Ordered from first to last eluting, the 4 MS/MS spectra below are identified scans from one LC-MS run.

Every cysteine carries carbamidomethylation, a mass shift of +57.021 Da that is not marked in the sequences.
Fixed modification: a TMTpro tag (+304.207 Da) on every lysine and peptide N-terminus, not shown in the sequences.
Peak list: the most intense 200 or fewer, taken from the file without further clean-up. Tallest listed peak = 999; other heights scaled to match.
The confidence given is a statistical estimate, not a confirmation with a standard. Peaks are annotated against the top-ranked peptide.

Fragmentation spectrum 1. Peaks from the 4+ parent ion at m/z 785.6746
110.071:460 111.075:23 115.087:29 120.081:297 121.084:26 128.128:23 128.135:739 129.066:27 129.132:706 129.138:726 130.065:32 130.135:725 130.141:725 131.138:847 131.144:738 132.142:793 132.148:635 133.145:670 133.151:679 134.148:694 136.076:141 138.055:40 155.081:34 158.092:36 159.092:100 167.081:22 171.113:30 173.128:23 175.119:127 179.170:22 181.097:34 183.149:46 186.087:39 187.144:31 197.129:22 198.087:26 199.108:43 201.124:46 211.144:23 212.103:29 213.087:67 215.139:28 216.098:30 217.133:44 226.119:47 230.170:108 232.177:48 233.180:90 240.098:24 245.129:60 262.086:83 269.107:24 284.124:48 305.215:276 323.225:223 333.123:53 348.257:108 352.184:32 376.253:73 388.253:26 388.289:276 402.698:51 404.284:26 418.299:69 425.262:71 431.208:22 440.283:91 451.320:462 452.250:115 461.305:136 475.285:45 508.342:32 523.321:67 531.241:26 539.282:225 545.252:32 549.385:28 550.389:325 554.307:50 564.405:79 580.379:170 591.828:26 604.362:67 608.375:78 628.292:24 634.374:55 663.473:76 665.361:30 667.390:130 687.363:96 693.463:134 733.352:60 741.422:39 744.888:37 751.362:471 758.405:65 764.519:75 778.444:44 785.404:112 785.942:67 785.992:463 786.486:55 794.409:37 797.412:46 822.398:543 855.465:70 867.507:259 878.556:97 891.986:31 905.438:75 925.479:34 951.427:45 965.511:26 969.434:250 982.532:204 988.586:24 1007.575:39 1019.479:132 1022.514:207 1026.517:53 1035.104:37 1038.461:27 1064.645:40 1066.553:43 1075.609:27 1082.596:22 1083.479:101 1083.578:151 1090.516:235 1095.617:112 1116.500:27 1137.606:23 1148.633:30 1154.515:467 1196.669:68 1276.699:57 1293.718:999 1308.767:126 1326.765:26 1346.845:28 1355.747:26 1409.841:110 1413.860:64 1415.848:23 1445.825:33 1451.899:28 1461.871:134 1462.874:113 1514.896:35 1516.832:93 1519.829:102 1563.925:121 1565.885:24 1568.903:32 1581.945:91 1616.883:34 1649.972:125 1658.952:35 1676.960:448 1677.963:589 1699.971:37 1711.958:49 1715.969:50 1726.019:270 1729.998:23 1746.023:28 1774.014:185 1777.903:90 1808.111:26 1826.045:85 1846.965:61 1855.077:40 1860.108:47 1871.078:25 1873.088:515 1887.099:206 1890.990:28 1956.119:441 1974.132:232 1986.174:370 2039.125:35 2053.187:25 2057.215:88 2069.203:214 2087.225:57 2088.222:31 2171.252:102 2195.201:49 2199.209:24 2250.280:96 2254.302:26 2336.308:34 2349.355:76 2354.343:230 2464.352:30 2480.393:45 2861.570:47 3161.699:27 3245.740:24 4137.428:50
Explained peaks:
1293.718	y11
131.138	reporter ion
132.142	reporter ion
128.135	reporter ion
131.144	reporter ion
129.138	reporter ion
130.135	reporter ion
130.141	reporter ion
129.132	reporter ion
134.148	reporter ion
133.151	reporter ion
133.145	reporter ion
132.148	reporter ion
822.398	b5
1873.088	y13
751.362	b4
1154.515	b8
110.071	imm(H)
1986.174	y14
120.081	imm(F)
305.215	whole tag
1726.019	y12
867.507	y7
969.434	b6
1090.516	b8-CH4SO
539.282	b2
982.532	y8
580.379	internal FK
693.463	internal LFK
1019.479	b7-CH4SO
667.390	y5
175.119	y1
452.250	b1
1095.617	y9
2171.252	y16
1083.479	b7
687.363	b4-CH4SO
2057.215	y15
262.086	internal M[Oxidation]N
905.438	b6-CH4SO
425.262	y3
1196.669	y10
213.087	internal PD
758.405	b5-CH4SO
1846.965	b11
733.352	b4-H2O
1276.699	y11-NH3
333.123	internal AM[Oxidation]N
554.307	y4
284.124	internal PDA
201.124	internal SI
475.285	b2-CH4SO
951.427	b6-H2O
199.108	internal PT
1855.077	y13-H2O
186.087	internal NA
794.409	a5
158.092	y1-NH3
181.097	internal PT-H2O
187.144	internal TI-CO
171.113	internal PT-CO
215.139	internal TI
121.084	imm(F) isotope
2254.302	y17-CH4SO
965.511	y8-NH3
173.128	internal SI-CO
128.128	reporter ion
111.075	imm(H) isotope
197.129	internal TI-H2O
Suggested sequence: M[Oxidation]SPDAM[Oxidation]NALFKPTIDSIIEHLR (0.99)
Error: -0.3 ppm | Source protein: Heat shock 70 kDa protein 12A (Hspa12a, A0A8I6A691) | Location: 459-480 | Taxon: Rattus norvegicus

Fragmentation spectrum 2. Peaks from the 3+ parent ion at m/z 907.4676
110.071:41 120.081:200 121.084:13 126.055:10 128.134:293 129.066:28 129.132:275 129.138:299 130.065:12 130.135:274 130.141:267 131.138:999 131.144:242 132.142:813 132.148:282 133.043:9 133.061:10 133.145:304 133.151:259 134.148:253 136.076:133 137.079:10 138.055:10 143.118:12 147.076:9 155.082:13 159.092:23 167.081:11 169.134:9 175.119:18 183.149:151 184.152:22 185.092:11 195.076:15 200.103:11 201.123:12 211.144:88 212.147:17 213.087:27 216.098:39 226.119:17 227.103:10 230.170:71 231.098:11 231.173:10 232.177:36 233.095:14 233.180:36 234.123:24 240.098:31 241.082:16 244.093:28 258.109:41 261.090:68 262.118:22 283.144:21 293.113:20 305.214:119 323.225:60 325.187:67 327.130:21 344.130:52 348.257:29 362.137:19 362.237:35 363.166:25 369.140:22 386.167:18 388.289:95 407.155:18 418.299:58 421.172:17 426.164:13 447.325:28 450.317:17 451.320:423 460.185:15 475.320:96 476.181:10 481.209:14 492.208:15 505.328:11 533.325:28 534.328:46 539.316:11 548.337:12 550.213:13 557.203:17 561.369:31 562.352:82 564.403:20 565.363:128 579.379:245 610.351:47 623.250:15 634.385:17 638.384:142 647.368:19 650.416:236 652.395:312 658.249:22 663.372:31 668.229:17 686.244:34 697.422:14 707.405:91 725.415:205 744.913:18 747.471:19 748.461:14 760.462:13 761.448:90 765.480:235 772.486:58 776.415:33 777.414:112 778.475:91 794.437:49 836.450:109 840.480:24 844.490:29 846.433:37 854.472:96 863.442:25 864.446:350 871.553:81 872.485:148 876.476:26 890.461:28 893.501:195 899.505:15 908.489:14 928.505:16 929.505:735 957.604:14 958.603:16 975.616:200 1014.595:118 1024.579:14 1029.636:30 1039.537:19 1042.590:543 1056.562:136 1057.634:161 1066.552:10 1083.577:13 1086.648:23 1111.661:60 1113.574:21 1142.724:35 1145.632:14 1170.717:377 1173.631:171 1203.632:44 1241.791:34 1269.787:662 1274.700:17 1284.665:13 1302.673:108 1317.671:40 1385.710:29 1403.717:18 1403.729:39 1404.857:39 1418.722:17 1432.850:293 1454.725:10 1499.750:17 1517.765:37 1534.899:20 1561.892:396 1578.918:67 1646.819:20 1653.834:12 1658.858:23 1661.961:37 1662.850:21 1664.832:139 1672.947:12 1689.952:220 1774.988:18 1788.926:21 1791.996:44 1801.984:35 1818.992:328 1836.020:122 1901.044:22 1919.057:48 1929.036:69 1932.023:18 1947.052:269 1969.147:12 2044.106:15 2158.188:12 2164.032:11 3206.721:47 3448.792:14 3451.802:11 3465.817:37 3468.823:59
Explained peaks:
131.138	reporter ion
132.142	reporter ion
929.505	b6
1042.590	b7
451.320	y1
133.145	reporter ion
129.138	reporter ion
128.134	reporter ion
132.148	reporter ion
129.132	reporter ion
130.135	reporter ion
130.141	reporter ion
133.151	reporter ion
134.148	reporter ion
579.379	y2
131.144	reporter ion
650.416	y3
725.415	b4
120.081	imm(F)
893.501	y5
1173.631	b8
872.485	b5
638.384	b3
1664.832	b12
1056.562	y6
136.076	imm(Y)
305.214	whole tag
1014.595	a7
1302.673	b9
475.320	b2
854.472	b5-H2O
778.475	y4
707.405	b4-H2O
761.448	y4-NH3
562.352	y2-NH3
344.130	internal MET-H2O
1203.632	y7
1317.671	y8
1403.729	b10
1517.765	b11
362.237	b1
561.369	y2-H2O
1385.710	b10-H2O
844.490	a5
447.325	a2
876.476	y5-NH3
363.166	internal TNF
1646.819	b12-H2O
1039.537	y6-NH3
362.137	internal MET
407.155	internal YDQ
1418.722	y9
1499.750	b11-H2O
492.208	internal ETNF
1024.579	b7-H2O
697.422	a4
1145.632	a8
1284.665	b9-H2O
121.084	imm(F) isotope
760.462	y4-H2O
426.164	internal FYD
476.181	internal METN
137.079	imm(Y) isotope
Suggested sequence: GIYSFGLMETNFYDQAQK (0.99)
Error: -0.1 ppm | Source protein: Tetratricopeptide repeat protein 38 (Ttc38, D4ACL2) | Location: 227-244 | Taxon: Rattus norvegicus

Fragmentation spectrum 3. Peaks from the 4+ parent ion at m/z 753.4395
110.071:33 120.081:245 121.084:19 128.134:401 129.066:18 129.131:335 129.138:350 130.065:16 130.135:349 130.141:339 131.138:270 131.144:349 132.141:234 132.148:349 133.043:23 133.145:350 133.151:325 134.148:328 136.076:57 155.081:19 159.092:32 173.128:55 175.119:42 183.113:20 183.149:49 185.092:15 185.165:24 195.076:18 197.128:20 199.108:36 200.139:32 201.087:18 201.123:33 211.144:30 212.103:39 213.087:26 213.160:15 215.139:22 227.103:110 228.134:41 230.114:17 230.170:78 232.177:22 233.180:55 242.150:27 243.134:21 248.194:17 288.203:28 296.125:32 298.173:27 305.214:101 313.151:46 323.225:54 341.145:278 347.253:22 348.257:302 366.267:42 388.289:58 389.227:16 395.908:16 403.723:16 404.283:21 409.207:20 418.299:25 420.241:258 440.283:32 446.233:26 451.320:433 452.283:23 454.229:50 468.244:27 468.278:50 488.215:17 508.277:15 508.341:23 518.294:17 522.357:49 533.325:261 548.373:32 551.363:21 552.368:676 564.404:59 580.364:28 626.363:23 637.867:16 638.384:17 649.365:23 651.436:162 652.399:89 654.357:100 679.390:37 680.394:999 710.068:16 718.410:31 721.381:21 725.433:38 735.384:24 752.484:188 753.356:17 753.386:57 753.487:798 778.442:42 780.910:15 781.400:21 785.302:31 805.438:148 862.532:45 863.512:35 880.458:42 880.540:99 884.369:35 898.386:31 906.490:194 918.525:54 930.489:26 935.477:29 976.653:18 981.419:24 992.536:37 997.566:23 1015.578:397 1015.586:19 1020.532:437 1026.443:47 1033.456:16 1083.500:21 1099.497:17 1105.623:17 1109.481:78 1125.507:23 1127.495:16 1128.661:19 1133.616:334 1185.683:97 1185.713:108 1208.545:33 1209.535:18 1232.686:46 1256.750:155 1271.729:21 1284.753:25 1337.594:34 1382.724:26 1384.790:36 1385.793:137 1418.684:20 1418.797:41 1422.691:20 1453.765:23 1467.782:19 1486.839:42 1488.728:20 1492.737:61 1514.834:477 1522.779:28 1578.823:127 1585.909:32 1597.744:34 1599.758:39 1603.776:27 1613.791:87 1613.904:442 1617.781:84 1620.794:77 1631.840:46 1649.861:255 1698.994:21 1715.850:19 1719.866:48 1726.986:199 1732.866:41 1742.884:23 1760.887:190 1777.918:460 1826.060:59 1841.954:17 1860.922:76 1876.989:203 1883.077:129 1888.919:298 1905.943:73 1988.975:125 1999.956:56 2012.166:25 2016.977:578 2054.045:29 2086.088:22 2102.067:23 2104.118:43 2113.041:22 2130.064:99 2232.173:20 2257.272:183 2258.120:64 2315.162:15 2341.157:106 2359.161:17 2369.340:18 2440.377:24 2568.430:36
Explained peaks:
1514.834	b8
1613.904	b9
128.134	reporter ion
1015.578	y9
133.145	reporter ion
129.138	reporter ion
132.148	reporter ion
131.144	reporter ion
130.135	reporter ion
130.141	reporter ion
129.131	reporter ion
134.148	reporter ion
133.151	reporter ion
131.138	reporter ion
120.081	imm(F)
132.141	reporter ion
1726.986	b10
1256.750	b6
805.438	y7
1385.793	b7
1883.077	b12
1185.713	b5
305.214	whole tag
1185.683	y11
1826.060	b11
918.525	y8
1486.839	a8
175.119	y1
1585.909	a9
718.410	y6
288.203	y2
1284.753	y12
452.283	b1
997.566	y9-H2O
1698.994	a10
1271.729	y21-NH3++
1128.661	y10
121.084	imm(F) isotope
518.294	y4
638.384	b3
Suggested sequence: FSVDKAEEVLVGLPLSSITEIR (0.99)
Error: +1.4 ppm | Source protein: Synaptosomal-associated protein 47 (Snap47, Q6P6S0) | Location: 36-57 | Taxon: Rattus norvegicus

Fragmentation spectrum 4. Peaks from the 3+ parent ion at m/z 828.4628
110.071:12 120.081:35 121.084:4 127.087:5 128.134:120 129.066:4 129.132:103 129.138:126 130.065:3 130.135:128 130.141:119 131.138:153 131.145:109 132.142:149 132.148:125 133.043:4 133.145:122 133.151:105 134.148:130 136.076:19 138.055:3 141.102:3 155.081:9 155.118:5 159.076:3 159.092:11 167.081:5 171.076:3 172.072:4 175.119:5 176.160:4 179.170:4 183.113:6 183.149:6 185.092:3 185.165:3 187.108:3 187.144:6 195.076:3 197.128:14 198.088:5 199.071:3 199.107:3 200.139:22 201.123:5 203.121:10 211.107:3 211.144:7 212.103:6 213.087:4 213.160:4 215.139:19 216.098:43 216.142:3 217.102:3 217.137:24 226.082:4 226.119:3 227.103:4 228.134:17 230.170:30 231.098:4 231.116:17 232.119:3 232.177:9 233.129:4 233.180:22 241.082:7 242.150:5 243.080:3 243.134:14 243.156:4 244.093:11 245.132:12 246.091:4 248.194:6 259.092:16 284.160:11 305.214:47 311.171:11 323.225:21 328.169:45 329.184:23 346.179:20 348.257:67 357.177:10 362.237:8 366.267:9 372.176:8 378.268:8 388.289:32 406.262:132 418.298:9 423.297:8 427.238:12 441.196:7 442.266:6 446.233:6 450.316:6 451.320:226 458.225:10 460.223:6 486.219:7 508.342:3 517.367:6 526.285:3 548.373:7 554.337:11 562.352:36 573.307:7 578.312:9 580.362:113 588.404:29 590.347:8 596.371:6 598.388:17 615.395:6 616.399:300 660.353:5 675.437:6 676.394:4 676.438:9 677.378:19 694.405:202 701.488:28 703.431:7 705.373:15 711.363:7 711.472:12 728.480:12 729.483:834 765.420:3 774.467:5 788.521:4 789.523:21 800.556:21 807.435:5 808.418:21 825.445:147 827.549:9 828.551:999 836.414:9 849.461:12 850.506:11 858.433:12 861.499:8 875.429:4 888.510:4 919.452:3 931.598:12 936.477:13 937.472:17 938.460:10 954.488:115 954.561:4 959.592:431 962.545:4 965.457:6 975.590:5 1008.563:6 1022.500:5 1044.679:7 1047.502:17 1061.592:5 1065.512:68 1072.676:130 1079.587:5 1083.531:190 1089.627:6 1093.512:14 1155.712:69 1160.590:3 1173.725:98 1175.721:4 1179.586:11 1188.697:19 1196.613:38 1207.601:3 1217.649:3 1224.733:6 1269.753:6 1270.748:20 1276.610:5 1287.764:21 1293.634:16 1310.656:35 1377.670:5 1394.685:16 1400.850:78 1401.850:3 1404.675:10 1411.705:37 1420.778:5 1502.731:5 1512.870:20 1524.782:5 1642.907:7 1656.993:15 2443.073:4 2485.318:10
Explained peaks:
729.483	b4
959.592	b6
616.399	b3
451.320	y1
694.405	y3
1083.531	y6
131.138	reporter ion
132.142	reporter ion
825.445	y4
406.262	b1
1072.676	b7
134.148	reporter ion
130.135	reporter ion
129.138	reporter ion
132.148	reporter ion
133.145	reporter ion
128.134	reporter ion
130.141	reporter ion
954.488	y5
580.362	y2
131.145	reporter ion
133.151	reporter ion
129.132	reporter ion
1173.725	b8
1400.850	b10
1155.712	b8-H2O
1065.512	y6-H2O
305.214	whole tag
328.169	internal MIT-H2O
216.098	internal TN
1196.613	y7
1411.705	y9
562.352	y2-H2O
1310.656	y8
588.404	a3
701.488	a4
217.137	internal MI-CO
329.184	internal ITN
200.139	internal NI-CO
1287.764	b9
808.418	y4-NH3
1270.748	b9-NH3
1512.870	b11-NH3
346.179	internal MIT
215.139	internal IT
677.378	y3-NH3
598.388	b3-H2O
228.134	internal NI
231.116	internal VM
1394.685	y9-NH3
1293.634	y8-NH3
259.092	internal EE
243.134	internal IE
197.128	internal IT-H2O
936.477	y5-H2O
931.598	a6
245.132	internal MI
711.472	b4-H2O
1179.586	y7-NH3
311.171	internal ITN-H2O
244.093	internal NE
554.337	internal PIIVM
357.177	internal NIE
203.121	internal VM-CO
458.225	internal TNIE
378.268	a1
372.176	internal IEE
423.297	internal PIIV
486.219	internal NIEE
241.082	internal EE-H2O
211.144	internal PI
1044.679	a7
442.266	internal ITNI
1269.753	b9-H2O
460.223	internal MITN
183.149	internal PI-CO
187.144	internal IT-CO
1524.782	y10
198.088	internal TN-H2O
807.435	y4-H2O
676.394	y3-H2O
226.082	internal NE-H2O
213.160	internal IV
231.098	internal EE-CO
246.091	internal MN
1401.850	b10 isotope
216.142	internal IT isotope
217.102	internal TN isotope
232.119	internal VM isotope
185.165	internal IV-CO
Suggested sequence: TPIIVMITNIEEMNEK (0.99)
Error: -0.3 ppm | Source protein: Tyrosine-protein phosphatase non-receptor type 5 (Ptpn5, P35234) | Location: 196-211 | Taxon: Rattus norvegicus

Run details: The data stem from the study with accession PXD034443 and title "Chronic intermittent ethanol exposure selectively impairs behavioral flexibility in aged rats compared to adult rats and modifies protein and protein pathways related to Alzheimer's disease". The specimen is from Rattus norvegicus. Sample conditions: material: hippocampus; time: aged (70 weeks old at start); tmt mix: ethanol gavage and water gavage rats; fraction: 11. enzyme=trypsin. The measurements were made on Q Exactive HF.